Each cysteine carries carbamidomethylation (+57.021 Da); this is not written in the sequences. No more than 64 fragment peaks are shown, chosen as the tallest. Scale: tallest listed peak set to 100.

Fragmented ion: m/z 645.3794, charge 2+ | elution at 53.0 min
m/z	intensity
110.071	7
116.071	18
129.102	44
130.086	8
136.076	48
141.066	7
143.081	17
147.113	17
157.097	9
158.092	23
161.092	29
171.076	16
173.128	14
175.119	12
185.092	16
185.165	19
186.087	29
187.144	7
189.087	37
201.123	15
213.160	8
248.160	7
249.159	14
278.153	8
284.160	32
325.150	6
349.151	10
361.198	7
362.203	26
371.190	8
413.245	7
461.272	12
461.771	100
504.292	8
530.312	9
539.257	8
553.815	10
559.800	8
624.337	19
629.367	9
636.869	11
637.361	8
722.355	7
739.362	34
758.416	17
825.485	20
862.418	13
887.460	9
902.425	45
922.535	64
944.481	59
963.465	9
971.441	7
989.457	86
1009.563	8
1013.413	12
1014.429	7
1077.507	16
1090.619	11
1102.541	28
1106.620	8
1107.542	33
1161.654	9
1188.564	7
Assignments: y1 = 147.113, y2 = 278.153, y9 = 1090.619, y10 = 1161.654, y1-H2O = 129.102, y1-NH3 = 130.086, precursor-NH3²⁺ = 636.869
Sequences that fit:
1) KASLEIEKLMK (65%)
2) KASLELEKLMK (20%)
Looks chimeric with: STLSYDYVNTK, charge 2, m/z 645.81; its peaks: b2 = 189.087, y2 = 248.160, y3 = 362.203, y4 = 461.272, y5 = 624.337, y6 = 739.362, y7 = 902.425, y8 = 989.457, y9 = 1102.541

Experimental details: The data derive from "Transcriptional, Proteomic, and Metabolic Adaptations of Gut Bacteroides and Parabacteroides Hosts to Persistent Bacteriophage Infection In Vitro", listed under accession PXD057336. The enzyme used for digestion was trypsin. Instrument: Orbitrap Exploris 480 (fragmentation by HCD).